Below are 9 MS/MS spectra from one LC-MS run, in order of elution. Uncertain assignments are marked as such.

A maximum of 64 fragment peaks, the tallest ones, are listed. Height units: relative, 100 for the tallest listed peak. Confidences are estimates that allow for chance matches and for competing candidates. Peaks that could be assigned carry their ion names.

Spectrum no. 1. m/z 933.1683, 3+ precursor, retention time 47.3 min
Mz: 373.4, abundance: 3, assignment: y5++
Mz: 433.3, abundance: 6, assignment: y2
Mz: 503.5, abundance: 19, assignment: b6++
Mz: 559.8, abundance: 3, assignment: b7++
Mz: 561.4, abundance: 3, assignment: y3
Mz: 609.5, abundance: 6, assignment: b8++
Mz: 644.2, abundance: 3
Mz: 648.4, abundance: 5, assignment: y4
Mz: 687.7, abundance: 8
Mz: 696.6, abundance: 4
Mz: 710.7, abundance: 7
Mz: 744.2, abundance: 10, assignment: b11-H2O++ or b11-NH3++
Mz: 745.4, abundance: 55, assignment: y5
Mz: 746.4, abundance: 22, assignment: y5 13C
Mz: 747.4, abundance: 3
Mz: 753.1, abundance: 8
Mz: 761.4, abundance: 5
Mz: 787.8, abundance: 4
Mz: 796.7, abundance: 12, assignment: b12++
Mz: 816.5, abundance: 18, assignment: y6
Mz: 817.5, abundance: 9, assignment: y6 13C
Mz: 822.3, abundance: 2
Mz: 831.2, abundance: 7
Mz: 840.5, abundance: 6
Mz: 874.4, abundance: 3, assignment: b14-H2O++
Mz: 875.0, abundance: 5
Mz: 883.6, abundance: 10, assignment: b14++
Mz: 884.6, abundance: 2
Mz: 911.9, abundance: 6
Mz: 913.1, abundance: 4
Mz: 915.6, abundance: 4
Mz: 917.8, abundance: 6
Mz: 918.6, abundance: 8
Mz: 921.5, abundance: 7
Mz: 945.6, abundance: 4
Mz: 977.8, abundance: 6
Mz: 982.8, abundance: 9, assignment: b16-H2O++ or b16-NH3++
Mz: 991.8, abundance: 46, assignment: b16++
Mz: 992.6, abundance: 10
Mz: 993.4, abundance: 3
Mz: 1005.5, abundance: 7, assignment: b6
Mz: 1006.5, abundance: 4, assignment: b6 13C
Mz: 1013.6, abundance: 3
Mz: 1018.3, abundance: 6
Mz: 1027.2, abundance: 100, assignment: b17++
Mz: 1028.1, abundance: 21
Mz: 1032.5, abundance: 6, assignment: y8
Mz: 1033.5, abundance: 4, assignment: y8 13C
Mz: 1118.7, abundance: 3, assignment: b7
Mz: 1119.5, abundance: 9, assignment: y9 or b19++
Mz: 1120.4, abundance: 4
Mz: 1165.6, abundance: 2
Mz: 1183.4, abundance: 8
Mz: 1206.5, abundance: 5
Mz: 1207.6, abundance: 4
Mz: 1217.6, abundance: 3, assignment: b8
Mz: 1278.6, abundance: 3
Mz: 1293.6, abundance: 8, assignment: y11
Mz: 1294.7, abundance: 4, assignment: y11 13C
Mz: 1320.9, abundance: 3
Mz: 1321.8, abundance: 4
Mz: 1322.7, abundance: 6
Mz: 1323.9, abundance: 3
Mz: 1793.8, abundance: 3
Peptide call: [TMT6plex]-RQNYVDLVSSLSSSSEAPSQGK[TMT6plex]
Assignment confidence: near certain, 99%
Other contenders: none in contention

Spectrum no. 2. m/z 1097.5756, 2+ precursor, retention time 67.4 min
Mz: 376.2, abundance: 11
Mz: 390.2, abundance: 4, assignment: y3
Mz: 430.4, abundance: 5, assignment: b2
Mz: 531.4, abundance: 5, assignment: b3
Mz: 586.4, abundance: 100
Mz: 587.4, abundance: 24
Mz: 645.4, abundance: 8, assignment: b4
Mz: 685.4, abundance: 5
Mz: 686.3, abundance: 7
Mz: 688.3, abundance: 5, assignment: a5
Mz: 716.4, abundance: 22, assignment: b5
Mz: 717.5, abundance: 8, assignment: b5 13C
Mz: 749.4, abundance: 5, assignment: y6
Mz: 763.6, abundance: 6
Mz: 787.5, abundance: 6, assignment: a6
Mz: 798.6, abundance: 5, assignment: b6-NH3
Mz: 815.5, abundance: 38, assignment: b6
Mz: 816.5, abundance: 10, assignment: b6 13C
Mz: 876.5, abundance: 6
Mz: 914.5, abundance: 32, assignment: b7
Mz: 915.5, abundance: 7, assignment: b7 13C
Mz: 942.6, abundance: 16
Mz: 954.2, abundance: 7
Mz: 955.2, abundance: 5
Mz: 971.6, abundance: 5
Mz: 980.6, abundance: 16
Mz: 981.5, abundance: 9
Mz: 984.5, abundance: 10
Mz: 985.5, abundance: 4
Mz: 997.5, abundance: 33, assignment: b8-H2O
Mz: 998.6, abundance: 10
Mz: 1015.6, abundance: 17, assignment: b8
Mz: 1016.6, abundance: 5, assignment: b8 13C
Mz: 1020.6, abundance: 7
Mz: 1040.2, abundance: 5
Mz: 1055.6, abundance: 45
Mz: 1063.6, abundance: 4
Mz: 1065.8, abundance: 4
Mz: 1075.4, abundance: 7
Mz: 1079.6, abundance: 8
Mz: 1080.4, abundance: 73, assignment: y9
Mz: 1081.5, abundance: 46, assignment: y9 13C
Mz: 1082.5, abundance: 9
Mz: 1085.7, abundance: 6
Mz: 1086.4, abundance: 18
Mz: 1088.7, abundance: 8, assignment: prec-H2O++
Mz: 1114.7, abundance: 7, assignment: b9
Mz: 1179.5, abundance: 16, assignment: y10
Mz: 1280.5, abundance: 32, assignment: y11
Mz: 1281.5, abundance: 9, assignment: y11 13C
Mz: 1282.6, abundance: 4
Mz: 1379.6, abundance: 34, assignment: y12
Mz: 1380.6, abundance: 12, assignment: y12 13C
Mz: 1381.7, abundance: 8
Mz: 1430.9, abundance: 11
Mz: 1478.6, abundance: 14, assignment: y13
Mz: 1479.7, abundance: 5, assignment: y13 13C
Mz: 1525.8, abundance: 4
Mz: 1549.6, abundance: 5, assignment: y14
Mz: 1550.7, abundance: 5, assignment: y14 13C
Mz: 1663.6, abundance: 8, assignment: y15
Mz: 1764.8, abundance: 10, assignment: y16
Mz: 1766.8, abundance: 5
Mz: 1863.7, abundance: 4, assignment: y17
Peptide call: [TMT6plex]-TVTNAVVTVPAYFN[Ammonia-loss]DSQR
Assignment confidence: toss-up, 60%
Other contenders: [TMT6plex]-TVTNAVVTVPAYFNDSQ[Ammonia-loss]R, long shot, 10%
Localization is not certain.

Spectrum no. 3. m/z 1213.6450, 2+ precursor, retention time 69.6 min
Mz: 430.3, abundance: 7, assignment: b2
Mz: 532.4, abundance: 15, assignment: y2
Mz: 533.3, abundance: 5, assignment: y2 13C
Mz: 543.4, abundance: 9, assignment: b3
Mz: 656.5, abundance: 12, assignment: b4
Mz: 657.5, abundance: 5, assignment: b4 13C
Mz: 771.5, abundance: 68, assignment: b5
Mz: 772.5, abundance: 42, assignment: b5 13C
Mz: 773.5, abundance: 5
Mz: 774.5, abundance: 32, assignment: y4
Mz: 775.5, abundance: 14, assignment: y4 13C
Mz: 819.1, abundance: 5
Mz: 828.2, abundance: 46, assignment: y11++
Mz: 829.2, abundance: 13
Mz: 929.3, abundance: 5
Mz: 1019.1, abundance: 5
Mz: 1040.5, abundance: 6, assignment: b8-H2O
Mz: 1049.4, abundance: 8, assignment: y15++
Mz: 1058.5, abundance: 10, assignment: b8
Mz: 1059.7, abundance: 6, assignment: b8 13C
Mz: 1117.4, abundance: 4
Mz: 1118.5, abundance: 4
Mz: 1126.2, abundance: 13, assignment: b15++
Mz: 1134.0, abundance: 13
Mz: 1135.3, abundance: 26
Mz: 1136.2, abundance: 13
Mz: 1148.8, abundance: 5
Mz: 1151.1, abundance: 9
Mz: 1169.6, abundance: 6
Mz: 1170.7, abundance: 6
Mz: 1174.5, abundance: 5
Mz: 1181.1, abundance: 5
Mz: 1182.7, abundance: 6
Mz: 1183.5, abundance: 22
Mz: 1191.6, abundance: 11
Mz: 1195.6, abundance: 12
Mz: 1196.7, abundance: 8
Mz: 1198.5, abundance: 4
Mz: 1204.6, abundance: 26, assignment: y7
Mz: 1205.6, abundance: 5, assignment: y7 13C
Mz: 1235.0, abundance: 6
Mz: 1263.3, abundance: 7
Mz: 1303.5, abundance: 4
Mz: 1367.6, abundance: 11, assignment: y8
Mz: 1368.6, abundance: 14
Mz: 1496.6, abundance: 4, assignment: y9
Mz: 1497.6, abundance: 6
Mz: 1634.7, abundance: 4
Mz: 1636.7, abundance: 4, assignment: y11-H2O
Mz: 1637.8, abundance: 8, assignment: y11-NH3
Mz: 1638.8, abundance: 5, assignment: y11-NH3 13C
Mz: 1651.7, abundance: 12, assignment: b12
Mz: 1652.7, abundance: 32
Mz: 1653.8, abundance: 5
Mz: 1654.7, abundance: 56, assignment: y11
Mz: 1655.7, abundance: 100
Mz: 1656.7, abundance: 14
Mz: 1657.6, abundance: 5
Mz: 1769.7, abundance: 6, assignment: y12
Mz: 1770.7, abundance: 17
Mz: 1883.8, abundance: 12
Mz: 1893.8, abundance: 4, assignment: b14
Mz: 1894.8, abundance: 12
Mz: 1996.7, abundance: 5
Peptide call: [TMT6plex]-VTLLDGTEYSC[Nethylmaleimide]DLEK[TMT6plex]R selected as M+1
Assignment confidence: near certain, 99%
Other contenders: none in contention

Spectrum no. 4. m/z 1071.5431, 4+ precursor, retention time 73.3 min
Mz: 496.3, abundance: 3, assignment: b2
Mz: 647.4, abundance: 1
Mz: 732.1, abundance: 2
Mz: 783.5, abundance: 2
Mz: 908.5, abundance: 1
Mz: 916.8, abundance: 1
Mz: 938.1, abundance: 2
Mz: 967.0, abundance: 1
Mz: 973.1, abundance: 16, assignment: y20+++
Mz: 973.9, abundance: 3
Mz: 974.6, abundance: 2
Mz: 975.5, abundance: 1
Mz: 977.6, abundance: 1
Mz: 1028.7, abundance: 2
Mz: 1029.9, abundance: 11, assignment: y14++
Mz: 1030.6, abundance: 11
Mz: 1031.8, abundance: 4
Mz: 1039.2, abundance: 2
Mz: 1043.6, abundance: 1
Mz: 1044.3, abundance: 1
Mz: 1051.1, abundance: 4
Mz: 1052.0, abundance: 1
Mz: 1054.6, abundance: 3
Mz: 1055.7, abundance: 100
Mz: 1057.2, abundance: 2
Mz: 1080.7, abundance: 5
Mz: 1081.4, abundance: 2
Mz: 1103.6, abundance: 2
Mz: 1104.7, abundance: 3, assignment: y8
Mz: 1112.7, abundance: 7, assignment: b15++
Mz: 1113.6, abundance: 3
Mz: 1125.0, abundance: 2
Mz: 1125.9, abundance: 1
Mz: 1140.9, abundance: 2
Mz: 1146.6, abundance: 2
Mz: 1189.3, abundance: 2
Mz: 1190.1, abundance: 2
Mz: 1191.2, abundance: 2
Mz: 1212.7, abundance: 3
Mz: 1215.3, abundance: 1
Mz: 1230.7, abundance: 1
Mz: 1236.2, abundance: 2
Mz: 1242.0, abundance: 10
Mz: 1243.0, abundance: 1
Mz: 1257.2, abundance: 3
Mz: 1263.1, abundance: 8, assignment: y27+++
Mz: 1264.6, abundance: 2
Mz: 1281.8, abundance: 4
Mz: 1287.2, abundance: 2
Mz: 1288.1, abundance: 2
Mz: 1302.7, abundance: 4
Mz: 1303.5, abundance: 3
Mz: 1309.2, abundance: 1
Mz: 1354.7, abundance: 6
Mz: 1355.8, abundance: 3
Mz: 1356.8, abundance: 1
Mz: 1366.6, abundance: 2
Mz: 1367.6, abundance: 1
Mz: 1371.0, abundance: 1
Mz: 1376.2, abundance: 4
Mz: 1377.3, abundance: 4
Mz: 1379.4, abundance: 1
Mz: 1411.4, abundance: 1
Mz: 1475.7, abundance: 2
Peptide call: [TMT6plex]-EHPWEVM[Oxidation]PDLYFYRDPEEIEK[TMT6plex]EEQAAAEK[TMT6plex] selected as M+1
Assignment confidence: likely, 80%
Other contenders: [TMT6plex]-EHPWEVMP[Oxidation]DLYFYRDPEEIEK[TMT6plex]EEQAAAEK[TMT6plex] selected as M+1, long shot, 15%
Localization is not certain.

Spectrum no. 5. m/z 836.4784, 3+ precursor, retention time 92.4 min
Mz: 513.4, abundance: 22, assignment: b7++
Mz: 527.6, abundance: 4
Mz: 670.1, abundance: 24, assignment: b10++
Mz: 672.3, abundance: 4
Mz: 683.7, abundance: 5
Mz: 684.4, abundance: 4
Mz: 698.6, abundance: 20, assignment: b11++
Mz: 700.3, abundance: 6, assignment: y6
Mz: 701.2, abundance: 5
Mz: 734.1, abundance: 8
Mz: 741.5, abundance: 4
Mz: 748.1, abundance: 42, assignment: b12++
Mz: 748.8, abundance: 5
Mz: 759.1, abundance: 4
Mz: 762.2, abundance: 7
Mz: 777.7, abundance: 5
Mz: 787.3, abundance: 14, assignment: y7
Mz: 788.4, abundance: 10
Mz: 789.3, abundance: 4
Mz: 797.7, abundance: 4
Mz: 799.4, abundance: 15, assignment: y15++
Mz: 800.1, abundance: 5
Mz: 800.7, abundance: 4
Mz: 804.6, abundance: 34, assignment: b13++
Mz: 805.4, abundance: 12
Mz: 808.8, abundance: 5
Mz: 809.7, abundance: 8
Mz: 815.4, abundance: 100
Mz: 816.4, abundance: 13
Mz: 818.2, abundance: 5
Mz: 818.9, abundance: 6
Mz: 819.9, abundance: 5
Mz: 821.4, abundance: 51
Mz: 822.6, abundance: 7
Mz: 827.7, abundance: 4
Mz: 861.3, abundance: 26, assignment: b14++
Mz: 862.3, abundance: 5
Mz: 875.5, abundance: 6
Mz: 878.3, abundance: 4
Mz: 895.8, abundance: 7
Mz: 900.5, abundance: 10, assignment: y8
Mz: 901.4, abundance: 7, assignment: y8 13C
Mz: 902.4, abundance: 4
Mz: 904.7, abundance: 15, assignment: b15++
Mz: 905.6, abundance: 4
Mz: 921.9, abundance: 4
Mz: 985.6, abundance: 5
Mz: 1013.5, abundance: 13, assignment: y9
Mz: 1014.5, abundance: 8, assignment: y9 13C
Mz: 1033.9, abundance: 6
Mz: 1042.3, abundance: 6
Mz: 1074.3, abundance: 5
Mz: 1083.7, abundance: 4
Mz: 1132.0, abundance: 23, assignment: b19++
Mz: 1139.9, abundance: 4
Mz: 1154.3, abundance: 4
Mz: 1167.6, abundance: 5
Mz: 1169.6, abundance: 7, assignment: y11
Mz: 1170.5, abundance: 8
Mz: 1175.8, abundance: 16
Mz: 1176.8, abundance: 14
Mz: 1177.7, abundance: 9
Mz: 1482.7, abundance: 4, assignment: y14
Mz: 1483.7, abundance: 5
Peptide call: [TMT6plex]-LVSRPQDALEGVILSPS[Formyl]LEAR
Assignment confidence: likely, 75%
Other contenders: [TMT6plex]-LVSRPQDALEGVILS[Formyl]PSLEAR, long shot, 5%
Localization is not certain.

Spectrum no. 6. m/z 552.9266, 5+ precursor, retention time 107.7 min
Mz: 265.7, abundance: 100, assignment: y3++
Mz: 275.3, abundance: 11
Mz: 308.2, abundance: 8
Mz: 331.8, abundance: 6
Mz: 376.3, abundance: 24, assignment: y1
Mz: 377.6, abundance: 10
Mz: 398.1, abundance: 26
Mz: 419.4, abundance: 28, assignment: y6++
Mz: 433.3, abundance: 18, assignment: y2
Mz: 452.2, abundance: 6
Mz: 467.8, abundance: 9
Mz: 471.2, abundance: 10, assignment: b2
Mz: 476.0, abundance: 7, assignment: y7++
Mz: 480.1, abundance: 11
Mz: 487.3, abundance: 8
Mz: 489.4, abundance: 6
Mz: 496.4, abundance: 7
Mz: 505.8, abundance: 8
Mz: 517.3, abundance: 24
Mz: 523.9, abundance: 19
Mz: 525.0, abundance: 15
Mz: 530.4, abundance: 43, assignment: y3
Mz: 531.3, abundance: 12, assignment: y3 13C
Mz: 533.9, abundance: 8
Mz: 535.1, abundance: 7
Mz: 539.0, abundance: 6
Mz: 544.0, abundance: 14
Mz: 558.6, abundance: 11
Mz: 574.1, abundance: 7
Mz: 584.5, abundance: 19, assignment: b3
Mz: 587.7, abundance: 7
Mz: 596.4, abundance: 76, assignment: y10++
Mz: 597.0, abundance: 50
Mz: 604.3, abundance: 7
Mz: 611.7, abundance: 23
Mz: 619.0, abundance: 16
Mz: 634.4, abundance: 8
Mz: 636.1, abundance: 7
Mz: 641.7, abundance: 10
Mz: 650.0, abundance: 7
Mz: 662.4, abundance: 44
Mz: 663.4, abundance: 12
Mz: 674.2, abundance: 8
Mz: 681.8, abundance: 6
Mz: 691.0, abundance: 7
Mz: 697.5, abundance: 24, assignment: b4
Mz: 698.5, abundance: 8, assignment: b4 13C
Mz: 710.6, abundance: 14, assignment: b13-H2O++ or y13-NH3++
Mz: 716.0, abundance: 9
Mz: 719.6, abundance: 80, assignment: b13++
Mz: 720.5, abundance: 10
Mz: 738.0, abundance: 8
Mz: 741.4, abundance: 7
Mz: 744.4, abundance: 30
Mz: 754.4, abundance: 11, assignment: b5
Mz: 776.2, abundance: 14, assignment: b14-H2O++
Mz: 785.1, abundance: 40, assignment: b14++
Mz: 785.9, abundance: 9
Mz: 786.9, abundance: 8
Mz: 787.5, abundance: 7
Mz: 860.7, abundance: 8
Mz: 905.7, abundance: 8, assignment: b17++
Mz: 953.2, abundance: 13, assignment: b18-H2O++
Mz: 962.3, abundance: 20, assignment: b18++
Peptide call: [TMT6plex]-QILLGPNTGLSGGMP[Oxidation]GALPPLPGK[TMT6plex] selected as M+1
Assignment confidence: very likely, 90%
Other contenders: none in contention

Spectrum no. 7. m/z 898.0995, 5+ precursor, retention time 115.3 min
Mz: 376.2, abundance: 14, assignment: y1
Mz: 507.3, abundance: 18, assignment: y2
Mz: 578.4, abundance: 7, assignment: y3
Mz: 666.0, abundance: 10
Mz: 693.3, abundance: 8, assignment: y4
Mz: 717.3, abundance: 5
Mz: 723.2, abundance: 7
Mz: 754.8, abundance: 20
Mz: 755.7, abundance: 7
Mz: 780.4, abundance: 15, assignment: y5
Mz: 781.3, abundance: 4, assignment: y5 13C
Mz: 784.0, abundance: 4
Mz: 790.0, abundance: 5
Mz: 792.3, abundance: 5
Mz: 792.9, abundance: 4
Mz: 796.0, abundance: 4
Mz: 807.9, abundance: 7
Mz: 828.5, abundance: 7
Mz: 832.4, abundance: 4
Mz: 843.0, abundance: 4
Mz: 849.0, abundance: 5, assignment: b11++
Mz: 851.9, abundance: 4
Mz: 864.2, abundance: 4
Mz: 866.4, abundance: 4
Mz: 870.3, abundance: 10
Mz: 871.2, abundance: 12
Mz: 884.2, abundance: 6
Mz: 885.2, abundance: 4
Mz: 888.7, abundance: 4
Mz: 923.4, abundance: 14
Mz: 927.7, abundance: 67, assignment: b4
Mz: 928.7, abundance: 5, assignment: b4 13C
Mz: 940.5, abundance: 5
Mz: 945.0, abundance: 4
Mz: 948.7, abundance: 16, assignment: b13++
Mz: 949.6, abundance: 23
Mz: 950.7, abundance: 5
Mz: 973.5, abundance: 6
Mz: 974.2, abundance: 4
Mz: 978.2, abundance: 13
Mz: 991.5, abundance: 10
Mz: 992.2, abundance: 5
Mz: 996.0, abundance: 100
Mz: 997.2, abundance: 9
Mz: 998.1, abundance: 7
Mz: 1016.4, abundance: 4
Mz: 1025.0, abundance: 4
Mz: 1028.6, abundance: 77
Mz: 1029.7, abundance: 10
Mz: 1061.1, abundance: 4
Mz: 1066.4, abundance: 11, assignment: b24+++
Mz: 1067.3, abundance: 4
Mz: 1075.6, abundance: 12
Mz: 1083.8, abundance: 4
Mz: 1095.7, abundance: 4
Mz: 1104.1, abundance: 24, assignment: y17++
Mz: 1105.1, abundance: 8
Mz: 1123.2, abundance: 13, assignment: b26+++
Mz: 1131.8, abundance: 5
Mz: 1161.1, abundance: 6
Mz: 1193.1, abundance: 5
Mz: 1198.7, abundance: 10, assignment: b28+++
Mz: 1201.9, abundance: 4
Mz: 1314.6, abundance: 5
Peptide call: [TMT6plex]-QS[Formyl]K[TMT6plex]PVTTPEEIAQVATISANGDK[TMT6plex]DIGNIISDAMK[TMT6plex]
Assignment confidence: toss-up, 40%
Other contenders: [TMT6plex]-QSK[TMT6plex]PVT[Formyl]TPEEIAQVATISANGDK[TMT6plex]DIGNIISDAMK[TMT6plex], long shot, 20%; [TMT6plex]-QSK[TMT6plex]PVTT[Formyl]PEEIAQVATISANGDK[TMT6plex]DIGNIISDAMK[TMT6plex], long shot, 20%
Localization is not certain.

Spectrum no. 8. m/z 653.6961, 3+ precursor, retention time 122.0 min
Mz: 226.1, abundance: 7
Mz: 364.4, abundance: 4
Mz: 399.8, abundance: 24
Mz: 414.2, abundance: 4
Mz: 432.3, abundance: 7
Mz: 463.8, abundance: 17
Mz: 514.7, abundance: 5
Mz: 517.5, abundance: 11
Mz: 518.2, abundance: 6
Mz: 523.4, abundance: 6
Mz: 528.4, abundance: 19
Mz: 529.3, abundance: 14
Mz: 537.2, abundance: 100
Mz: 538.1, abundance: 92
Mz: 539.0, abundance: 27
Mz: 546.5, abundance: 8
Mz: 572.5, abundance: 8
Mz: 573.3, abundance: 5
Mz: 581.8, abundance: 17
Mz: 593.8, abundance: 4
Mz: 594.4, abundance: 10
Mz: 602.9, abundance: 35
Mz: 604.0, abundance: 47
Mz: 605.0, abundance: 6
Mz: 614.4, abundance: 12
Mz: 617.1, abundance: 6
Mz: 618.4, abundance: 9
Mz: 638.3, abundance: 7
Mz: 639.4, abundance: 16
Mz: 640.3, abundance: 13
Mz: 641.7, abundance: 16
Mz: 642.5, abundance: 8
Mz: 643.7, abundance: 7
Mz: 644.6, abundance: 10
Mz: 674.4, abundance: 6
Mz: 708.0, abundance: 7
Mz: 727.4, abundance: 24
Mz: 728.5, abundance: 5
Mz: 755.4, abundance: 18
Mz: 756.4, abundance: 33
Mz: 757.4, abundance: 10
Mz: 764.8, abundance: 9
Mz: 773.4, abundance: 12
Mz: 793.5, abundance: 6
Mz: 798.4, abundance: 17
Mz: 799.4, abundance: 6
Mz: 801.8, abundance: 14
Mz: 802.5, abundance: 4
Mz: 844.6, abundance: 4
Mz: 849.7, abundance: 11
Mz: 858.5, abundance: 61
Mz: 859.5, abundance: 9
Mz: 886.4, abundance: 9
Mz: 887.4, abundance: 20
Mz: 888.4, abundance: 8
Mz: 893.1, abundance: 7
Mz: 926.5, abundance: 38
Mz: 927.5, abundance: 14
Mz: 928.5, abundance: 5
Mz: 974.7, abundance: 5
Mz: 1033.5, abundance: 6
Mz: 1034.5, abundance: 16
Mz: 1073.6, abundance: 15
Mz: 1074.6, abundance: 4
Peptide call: unknown

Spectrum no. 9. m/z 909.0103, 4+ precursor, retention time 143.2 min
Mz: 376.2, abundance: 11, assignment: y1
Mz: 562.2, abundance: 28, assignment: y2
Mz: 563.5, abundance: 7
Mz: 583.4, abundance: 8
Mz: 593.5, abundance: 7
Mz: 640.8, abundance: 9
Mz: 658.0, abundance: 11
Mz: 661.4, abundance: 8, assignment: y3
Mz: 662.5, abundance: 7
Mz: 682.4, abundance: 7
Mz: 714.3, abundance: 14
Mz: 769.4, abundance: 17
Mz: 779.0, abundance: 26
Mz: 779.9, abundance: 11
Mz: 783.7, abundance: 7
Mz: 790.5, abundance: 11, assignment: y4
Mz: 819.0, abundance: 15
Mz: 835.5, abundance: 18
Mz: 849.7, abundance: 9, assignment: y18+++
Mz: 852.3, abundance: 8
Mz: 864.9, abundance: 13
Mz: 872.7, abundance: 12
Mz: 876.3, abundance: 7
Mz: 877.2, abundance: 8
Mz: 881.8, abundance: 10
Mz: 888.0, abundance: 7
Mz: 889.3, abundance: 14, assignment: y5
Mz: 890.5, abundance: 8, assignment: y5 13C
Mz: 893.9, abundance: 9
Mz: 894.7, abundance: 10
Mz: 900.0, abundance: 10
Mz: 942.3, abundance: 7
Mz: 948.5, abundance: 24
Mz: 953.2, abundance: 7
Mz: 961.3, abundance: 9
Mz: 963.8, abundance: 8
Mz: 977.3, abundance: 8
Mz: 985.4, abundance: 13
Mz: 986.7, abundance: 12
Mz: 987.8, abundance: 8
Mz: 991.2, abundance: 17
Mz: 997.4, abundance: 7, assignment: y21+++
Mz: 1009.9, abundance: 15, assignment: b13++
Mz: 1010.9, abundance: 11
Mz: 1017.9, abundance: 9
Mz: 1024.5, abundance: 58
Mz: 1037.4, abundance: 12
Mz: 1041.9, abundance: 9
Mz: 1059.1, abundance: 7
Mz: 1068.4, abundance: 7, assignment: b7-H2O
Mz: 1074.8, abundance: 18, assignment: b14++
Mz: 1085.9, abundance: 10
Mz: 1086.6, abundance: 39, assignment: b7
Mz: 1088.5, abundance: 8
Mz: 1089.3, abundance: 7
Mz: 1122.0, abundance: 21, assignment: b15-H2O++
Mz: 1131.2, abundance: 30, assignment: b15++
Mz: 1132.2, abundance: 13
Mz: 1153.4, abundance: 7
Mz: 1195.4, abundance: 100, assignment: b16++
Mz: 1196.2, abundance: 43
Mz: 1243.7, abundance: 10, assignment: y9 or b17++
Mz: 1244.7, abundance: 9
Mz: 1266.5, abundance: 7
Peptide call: [TMT6plex]-NSIVWQEVFDDK[TMT6plex]VELQPGTVVEVWK[TMT6plex] selected as M+1
Assignment confidence: near certain, 99%
Other contenders: none in contention

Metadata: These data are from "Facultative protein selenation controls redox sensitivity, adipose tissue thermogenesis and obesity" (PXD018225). Taxonomy: Mus musculus. The protein sample was treated with trypsin for digestion. The spectra come from LTQ Orbitrap Velos, and fragmentation was by CID. Fragment masses are of low resolution, good to about 0.5 m/z.